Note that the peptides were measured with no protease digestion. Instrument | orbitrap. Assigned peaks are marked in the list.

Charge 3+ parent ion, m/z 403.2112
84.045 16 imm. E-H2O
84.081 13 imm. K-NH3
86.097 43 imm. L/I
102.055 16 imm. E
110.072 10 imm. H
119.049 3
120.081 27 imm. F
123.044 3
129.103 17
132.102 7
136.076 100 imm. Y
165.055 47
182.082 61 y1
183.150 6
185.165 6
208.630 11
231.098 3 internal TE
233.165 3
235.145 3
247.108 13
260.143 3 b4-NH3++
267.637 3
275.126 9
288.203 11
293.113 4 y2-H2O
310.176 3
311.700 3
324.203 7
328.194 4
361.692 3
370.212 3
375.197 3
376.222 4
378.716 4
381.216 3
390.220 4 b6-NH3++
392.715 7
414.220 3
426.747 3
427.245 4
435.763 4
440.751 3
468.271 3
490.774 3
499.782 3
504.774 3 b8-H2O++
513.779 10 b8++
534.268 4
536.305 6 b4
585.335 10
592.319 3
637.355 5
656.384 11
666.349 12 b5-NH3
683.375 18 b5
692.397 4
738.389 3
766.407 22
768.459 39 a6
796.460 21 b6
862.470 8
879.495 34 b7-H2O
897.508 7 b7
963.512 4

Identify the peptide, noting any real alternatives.
KRHNFLTEY (0.99)

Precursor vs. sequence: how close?
With a calculated m/z of 403.2121, the error comes to -2.3 ppm.

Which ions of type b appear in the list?
b4, b5, b6, b7 and b8.

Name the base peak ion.
The signal at m/z 136.076 corresponds to imm. Y, namely the immonium ion of tyrosine.